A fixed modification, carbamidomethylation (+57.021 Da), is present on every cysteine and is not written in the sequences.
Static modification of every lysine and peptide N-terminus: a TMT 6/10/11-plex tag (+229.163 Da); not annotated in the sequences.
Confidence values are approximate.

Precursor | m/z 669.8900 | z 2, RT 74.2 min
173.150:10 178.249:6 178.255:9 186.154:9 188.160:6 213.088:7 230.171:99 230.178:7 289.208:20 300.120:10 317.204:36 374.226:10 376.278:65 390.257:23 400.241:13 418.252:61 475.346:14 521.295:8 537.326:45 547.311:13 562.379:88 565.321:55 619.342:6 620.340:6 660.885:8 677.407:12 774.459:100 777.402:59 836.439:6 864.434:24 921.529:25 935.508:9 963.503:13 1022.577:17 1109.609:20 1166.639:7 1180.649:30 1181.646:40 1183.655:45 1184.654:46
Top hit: STFPDSVK
How sure: 0.99
PTMs: only the fixed ones
Chemical formula: C55[13C]8H101N11[15N]2O18
Mass error: +4.3 ppm
Source protein: Ig domain protein group 2 domain protein (Dhaf_4476, B8FWI0)
Position in protein: 433-440
Measured neutral mass: 1337.765 Da
Stretches of unproven order: none
Fragment ions: 376.278 y1, 475.346 y2, 562.379 y3, 677.407 y4, 774.459 y5, 921.529 y6, 1022.577 y7, 317.204 b1, 418.252 b2, 565.321 b3, 777.402 b5, 864.434 b6, 963.503 b7, 400.241 b2-18, 547.311 b3-18, 289.208 a1, 390.257 a2, 537.326 a3, 836.439 a6, 935.508 a7, 660.885 parent-18^2, 213.088 int. PD, 300.120 int. PDS, 230.171 intact tag

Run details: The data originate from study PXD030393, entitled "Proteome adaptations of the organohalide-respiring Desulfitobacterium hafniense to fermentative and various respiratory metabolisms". The specimen is from Desulfitobacterium hafniense DCB-2. Experimental condition: strain: DCB-2; material: cells; extract: OFF-Gel peptide fraction; fraction: 04. Digest: trypsin. Precursors were fragmented using HCD; instrument: Orbitrap Fusion Lumos.